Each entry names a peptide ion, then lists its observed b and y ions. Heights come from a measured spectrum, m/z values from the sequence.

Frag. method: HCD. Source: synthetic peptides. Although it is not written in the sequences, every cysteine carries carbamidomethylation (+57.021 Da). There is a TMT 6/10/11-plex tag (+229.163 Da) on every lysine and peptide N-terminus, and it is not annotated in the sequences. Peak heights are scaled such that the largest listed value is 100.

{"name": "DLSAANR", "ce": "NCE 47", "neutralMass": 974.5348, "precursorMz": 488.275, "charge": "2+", "peaks": [[175.119,100,"y_1"],[289.162,5,"y_2"],[345.197,45,"b_1"],[360.199,6,"y_3"],[431.236,8,"y_4"],[458.281,22,"b_2"],[518.268,8,"y_5"],[545.313,48,"b_3"],[616.350,46,"b_4"],[631.352,48,"y_6"],[687.387,8,"b_5"]]}

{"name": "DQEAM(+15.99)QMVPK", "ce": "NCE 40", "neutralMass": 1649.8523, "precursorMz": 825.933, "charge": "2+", "peaks": [[345.197,29,"b_1"],[376.276,16,"y_1"],[473.256,16,"b_2"],[473.328,100,"y_2"],[572.397,8,"y_3"],[602.298,29,"b_3"],[673.335,24,"b_4"],[703.437,3,"y_4"],[820.371,3,"b_5"],[831.496,2,"y_5"],[948.429,4,"b_6"],[1079.470,2,"b_7"]]}

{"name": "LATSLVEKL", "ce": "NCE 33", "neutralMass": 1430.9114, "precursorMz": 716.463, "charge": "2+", "peaks": [[343.254,7,"b_1"],[414.291,5,"b_2"],[489.360,4,"y_2"],[515.339,3,"b_3"],[602.371,2,"b_4"],[618.402,3,"y_3"],[650.916,7,"b_8^2"],[715.455,3,"b_5"],[717.471,100,"y_4"],[814.524,3,"b_6"],[830.555,1,"y_5"],[917.587,2,"y_6"],[943.566,2,"b_7"],[1018.635,3,"y_7"],[1089.672,4,"y_8"]]}

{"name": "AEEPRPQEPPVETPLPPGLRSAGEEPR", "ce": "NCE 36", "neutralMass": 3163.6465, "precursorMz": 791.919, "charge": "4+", "peaks": [[175.119,12,"y_1"],[272.172,100,"y_2"],[301.207,4,"b_1"],[401.214,6,"y_3"],[406.727,10,"b_5^2"],[430.250,10,"b_2"],[519.282,2,"b_7^2"],[559.292,40,"b_3"],[583.804,29,"b_8^2"],[584.807,6,"y_11^2"],[632.330,6,"b_9^2"],[633.333,8,"y_12^2"],[667.025,6,"y_19^3"],[730.391,8,"b_11^2"],[738.402,6,"y_14^2"],[745.348,2,"y_7"],[788.926,10,"y_15^2"],[794.912,15,"b_12^2"],[845.436,13,"b_13^2"],[853.447,2,"y_16^2"],[869.461,31,"y_24^3"],[922.154,6,"b_24^3"],[950.504,12,"b_15^2"],[951.508,10,"y_18^2"],[965.168,27,"b_25^3"],[997.519,2,"b_26^3"],[1000.034,17,"y_19^2"],[1168.607,8,"y_11"],[1177.111,4,"y_22^2"]]}

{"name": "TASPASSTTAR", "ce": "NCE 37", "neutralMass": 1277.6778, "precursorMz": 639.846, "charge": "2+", "peaks": [[175.119,100,"y_1"],[331.218,49,"b_1"],[402.255,38,"b_2"],[489.287,64,"b_3"],[622.315,13,"y_6"],[657.377,40,"b_5"],[693.353,12,"y_7"],[744.409,36,"b_6"],[790.405,73,"y_8"],[831.441,18,"b_7"],[877.437,61,"y_9"],[932.489,34,"b_8"],[948.474,85,"y_10"],[1033.536,22,"b_9"],[1104.573,44,"b_10"]]}

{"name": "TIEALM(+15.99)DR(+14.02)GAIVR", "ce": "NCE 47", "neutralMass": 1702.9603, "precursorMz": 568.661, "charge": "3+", "peaks": [[175.119,100,"y_1"],[258.169,4,"y_5^2"],[274.187,9,"y_2"],[331.218,39,"b_1"],[343.227,38,"y_6^2"],[387.271,8,"y_3"],[400.741,13,"y_7^2"],[444.302,35,"b_2"],[458.309,10,"y_4"],[515.330,47,"y_5"],[573.345,80,"b_3"],[644.382,60,"b_4"],[685.447,1,"y_6"],[757.466,13,"b_5"]]}

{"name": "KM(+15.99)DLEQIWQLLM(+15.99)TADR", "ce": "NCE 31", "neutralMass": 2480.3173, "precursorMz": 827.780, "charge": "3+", "peaks": [[175.119,45,"y_1"],[425.249,73,"b_3^2"],[462.231,18,"y_4"],[546.312,36,"b_5^2"],[609.266,18,"y_5"],[610.341,82,"b_6^2"],[666.883,100,"b_7^2"],[722.350,27,"y_6"],[759.923,36,"b_8^2"],[823.952,45,"b_9^2"],[835.434,36,"y_7"],[849.490,9,"b_3"],[880.495,27,"b_10^2"],[937.036,18,"b_11^2"],[963.493,36,"y_8"],[1149.572,55,"y_9"],[1154.110,9,"b_15^2"],[1219.676,9,"b_6"],[1262.656,9,"y_10"],[1332.760,9,"b_7"],[1632.841,9,"y_13"]]}

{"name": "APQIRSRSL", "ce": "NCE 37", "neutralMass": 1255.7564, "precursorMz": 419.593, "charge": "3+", "peaks": [[132.102,6,"y_1"],[219.134,5,"y_2"],[301.207,100,"b_1"],[309.688,2,"y_5^2"],[366.230,2,"y_6^2"],[375.235,3,"y_3"],[398.260,11,"b_2"],[441.772,4,"b_6^2"],[462.267,21,"y_4"],[478.785,20,"y_8^2"],[519.822,1,"b_7^2"],[526.319,25,"b_3"],[639.403,3,"b_4"]]}

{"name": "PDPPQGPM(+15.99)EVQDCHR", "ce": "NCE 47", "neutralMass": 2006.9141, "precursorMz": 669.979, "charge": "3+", "peaks": [[175.119,17,"y_1"],[312.178,5,"y_2"],[442.250,100,"b_2"],[472.209,18,"y_3"],[539.303,26,"b_3"],[587.235,5,"y_4"],[715.294,9,"y_5"],[764.414,4,"b_5"],[814.362,6,"y_6"],[821.435,6,"b_6"],[943.405,4,"y_7"]]}

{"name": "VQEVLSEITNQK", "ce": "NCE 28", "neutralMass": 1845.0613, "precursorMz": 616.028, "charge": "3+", "peaks": [[309.692,14,"y_3^2"],[360.216,21,"y_4^2"],[376.276,100,"y_1"],[504.334,56,"y_2"],[586.340,21,"b_3"],[618.377,69,"y_3"],[685.408,54,"b_4"],[719.425,93,"y_4"],[798.492,56,"b_5"],[832.509,11,"y_5"],[885.524,22,"b_6"],[1014.567,72,"b_7"],[1048.584,9,"y_7"],[1127.651,19,"b_8"],[1228.699,7,"b_9"]]}